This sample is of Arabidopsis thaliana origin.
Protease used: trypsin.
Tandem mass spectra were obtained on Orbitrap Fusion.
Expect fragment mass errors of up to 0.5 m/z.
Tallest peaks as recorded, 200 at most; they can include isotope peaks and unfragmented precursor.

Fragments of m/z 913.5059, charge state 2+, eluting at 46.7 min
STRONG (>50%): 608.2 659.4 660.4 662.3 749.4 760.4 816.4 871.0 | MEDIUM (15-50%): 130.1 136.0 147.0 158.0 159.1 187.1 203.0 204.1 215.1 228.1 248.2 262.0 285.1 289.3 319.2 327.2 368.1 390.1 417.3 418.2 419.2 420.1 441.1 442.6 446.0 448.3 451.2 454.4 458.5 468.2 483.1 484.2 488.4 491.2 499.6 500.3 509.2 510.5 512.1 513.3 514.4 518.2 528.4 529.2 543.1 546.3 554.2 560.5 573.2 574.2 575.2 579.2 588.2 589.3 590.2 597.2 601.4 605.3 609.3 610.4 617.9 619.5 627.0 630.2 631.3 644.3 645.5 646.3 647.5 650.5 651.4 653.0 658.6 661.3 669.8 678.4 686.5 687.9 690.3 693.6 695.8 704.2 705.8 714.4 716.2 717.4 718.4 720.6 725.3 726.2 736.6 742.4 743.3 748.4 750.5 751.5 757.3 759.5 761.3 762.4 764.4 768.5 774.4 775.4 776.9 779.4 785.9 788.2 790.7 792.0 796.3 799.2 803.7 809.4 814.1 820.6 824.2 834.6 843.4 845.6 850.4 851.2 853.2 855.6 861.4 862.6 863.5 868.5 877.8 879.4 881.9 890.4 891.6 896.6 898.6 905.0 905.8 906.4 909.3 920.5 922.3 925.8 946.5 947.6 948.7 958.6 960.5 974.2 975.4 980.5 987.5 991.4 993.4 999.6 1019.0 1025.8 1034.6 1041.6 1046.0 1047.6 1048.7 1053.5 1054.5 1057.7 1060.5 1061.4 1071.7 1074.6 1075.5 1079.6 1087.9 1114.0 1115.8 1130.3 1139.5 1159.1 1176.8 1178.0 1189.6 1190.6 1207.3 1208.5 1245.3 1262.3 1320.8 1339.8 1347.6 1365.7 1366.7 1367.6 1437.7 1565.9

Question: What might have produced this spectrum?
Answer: KGGPNPVSNTTLATILDK, probability 99%

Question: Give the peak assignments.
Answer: 1053.5 b11, 975.4 y9, 589.3 y5, 650.5 b7, 215.1 a3, 488.4 y4 or y9++, 1176.8 y11, 454.4 b5, 262.0 y2, 147.0 y1, 158.0 a2, 1054.5 b11 iso1

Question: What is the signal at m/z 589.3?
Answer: mz=589.3; ion=y5; description=the last 5 residues (TILDK), charge 1+

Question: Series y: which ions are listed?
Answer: y1, y2, y5, y9 and y11.

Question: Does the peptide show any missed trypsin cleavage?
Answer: 1, after K1.